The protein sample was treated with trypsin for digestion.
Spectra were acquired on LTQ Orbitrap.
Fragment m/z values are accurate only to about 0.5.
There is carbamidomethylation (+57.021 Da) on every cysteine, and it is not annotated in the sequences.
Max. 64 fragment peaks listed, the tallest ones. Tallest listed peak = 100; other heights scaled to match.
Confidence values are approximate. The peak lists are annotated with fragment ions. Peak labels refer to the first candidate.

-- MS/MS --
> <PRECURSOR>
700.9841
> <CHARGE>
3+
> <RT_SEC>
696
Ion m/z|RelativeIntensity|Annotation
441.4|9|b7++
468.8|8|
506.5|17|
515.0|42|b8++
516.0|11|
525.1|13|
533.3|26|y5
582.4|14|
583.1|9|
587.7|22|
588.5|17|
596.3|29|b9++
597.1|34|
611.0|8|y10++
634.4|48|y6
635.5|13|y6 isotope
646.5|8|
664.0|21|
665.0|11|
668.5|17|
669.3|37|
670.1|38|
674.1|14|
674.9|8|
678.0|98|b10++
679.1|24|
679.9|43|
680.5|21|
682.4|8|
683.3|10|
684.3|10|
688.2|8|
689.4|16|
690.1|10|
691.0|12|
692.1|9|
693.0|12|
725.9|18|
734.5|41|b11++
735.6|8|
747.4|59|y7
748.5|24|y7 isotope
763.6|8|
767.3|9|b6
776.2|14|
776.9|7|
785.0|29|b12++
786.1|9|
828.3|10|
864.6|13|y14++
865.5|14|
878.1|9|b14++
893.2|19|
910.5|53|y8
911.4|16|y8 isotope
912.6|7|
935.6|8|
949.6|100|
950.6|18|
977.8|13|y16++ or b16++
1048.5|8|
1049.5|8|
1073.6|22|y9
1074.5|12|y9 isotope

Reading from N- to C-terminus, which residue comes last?
Lysine, K.

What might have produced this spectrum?
  M[+15.9949]PEHQQNM[+15.9949]YYITGESIK (near certain)

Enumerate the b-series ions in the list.
b6, b7, b8, b9, b10, b11, b12 and b14.

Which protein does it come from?
Heat shock protein 90 (LEL_10053, A0A168ATP8, Akanthomyces lecanii), residues 456 to 472.

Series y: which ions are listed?
y5, y6, y7, y8, y9, y10 and y14.

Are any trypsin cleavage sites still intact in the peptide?
No site was missed.